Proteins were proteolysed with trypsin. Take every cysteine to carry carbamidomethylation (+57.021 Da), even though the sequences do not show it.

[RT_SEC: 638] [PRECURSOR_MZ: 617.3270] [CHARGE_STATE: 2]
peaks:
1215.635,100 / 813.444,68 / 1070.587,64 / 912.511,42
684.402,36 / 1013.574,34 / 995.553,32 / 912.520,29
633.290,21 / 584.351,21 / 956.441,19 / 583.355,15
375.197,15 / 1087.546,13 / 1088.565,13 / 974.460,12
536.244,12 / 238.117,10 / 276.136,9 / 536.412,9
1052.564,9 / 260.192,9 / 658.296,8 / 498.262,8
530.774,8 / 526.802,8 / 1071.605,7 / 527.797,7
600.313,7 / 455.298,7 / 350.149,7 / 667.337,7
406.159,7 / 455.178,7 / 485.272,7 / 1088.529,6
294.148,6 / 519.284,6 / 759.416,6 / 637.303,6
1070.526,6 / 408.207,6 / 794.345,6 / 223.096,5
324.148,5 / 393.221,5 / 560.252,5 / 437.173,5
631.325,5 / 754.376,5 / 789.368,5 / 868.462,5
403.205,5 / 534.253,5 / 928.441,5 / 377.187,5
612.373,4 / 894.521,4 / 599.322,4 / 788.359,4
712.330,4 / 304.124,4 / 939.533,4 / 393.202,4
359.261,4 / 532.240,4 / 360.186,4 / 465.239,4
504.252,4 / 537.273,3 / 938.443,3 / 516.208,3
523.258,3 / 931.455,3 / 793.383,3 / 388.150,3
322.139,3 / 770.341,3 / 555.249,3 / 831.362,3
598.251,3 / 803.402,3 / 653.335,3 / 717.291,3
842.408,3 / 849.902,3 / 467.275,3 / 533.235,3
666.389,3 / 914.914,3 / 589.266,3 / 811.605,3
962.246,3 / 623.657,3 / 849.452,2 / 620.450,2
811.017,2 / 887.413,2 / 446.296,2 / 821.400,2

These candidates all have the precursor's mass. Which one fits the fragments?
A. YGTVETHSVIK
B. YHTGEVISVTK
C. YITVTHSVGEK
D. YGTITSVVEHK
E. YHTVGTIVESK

A
Matched b and y ions stand at 13 for A, 4 for B, 3 for C, 5 for D and 3 for E.

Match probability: 99%
Assignments: y2 = 260.192, a3 = 294.148, b3-18 = 304.124, b3 = 322.139, y3 = 359.261, b4-18 = 403.205, y4 = 446.296, b5-18 = 532.240, y5 = 583.355, b6-18 = 633.290, y6-18 = 666.389, y6 = 684.402, b7-18 = 770.341, b7 = 788.359, y7 = 813.444, y8-18 = 894.521, y8 = 912.511, b9-18 = 956.441, b9 = 974.460, y9-18 = 995.553, y9 = 1013.574, y10-18 = 1052.564, y10 = 1070.587, b10 = 1087.546